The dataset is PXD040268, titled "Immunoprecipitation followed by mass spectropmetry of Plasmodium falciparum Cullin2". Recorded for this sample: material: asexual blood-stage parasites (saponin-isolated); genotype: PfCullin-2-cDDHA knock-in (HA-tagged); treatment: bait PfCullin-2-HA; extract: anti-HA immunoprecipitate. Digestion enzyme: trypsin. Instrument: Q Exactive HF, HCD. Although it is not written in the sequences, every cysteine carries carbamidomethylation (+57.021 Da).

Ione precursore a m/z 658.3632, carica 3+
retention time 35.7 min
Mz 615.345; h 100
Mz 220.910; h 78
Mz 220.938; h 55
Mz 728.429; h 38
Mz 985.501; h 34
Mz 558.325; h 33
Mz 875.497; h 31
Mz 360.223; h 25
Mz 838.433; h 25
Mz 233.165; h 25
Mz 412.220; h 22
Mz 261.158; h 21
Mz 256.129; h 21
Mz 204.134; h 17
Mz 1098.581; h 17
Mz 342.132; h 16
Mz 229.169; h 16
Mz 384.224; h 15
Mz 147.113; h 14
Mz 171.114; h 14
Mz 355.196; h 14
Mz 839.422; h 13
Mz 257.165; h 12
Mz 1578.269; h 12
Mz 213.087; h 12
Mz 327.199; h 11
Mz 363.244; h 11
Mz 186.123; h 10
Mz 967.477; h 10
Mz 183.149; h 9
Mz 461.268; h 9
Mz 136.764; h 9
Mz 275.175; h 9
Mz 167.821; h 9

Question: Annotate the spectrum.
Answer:
147.113: y1 +K
204.134: y2 +G
360.223: y4 +GV
461.268: y5 +T
558.325: y6 +P
615.345: y7 +G
728.429: y8 +L
875.497: y9 +F
213.087: b2 +DP
342.132: b3 +E
838.433: b8
985.501: b9 +F
1098.581: b10 +L
186.123: y2-H2O
967.477: b9-H2O
171.114: int. IG
233.165: int. FL-CO
256.129: int. GPT
261.158: int. FL
355.196: int. PEK
412.220: int. PTGVG

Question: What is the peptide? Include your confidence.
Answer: DPEKPIGTFLFLGPTGVGK
P(correct): 99%